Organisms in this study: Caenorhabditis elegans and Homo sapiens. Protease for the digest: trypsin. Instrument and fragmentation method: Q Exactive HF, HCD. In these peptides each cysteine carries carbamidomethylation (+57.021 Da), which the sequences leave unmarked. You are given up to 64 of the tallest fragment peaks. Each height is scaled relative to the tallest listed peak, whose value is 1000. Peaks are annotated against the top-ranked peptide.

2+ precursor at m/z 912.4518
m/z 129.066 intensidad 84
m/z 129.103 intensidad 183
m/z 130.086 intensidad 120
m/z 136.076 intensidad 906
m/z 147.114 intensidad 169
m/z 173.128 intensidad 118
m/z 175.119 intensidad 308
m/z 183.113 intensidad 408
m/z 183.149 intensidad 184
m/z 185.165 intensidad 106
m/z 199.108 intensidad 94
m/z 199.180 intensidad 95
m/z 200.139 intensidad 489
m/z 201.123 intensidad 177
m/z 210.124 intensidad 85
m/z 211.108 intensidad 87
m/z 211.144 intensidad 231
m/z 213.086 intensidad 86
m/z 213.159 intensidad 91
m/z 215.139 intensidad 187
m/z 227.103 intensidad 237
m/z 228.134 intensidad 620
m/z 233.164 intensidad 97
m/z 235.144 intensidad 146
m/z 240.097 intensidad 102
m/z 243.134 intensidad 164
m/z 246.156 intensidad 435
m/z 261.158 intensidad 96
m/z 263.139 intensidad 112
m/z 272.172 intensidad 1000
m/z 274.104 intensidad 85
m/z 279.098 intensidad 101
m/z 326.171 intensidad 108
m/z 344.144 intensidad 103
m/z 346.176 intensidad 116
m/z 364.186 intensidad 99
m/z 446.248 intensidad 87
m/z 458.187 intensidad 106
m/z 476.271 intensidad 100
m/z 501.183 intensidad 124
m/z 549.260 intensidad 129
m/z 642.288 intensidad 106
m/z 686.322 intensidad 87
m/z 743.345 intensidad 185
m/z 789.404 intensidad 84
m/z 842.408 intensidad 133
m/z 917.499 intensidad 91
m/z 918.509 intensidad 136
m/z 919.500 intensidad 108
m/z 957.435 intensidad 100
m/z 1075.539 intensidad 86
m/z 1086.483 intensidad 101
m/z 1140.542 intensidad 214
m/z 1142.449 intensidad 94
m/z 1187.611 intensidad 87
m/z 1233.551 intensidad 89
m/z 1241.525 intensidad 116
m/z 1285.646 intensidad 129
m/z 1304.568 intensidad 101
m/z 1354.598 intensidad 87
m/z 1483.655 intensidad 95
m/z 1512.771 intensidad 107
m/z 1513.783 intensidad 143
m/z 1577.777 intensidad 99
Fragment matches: 147.114 is y1, 476.271 is y4, 1140.542 is y10, 228.134 is b2, 129.103 is y1-H2O, 130.086 is y1-NH3, 210.124 is b2-H2O, 211.108 is b2-NH3, 200.139 is a2, 274.104 is ADS internal, 344.144 is LDD internal, 458.187 is NLDD internal, 136.076 is immonium Y
Putative IDs:
* INLDDIDYADSLTVEK	0.90
PTMs: none; Theoretical neutral mass: 1822.8836 Da; Backbone bonds with an ion: 4 of 15; Source protein: NudC domain-containing protein 1 (C44E4.5, A6PVA1); Species: Caenorhabditis elegans; Precursor neutral mass: 1822.889 Da; Order taken from the database: I1-N2, L3-I6, D7-L12, T13-E15